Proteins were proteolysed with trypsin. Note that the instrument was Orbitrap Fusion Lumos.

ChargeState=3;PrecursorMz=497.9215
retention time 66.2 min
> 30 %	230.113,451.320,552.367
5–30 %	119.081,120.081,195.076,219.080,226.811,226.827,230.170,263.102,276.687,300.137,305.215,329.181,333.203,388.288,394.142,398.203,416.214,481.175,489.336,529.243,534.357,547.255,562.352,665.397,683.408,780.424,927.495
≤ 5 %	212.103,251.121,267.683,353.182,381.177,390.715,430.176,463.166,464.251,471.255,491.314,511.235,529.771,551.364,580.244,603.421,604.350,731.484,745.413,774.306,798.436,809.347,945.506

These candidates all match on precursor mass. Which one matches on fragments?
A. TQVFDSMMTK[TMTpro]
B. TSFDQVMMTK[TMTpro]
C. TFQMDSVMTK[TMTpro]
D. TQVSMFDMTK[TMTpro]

TQVSMFDMTK[TMTpro], listed as D. Counting the matched b and y ions gives 7 for A, 5 for B, 5 for C and 11 for D.

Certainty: 0.99
Explained peaks:
Imm-F: 120.081
b2-H2O: 212.103
int(SM): 219.080
b2: 230.113
int(FD): 263.102
y2-H2O++: 267.683
y2++: 276.687
cleaved tag: 305.215
b3: 329.181
y3-H2O++: 333.203
y4-H2O++: 390.715
int(MFD): 394.142
b4-H2O: 398.203
b4: 416.214
y1: 451.320
y5-H2O++: 464.251
int(SMFD): 481.175
b5-H2O: 529.243
y6-H2O++: 529.771
y2-H2O: 534.357
b5: 547.255
y2: 552.367
y3-H2O: 665.397
y3: 683.408
y4-H2O: 780.424
y4: 798.436
b7: 809.347
y5-H2O: 927.495
y5: 945.506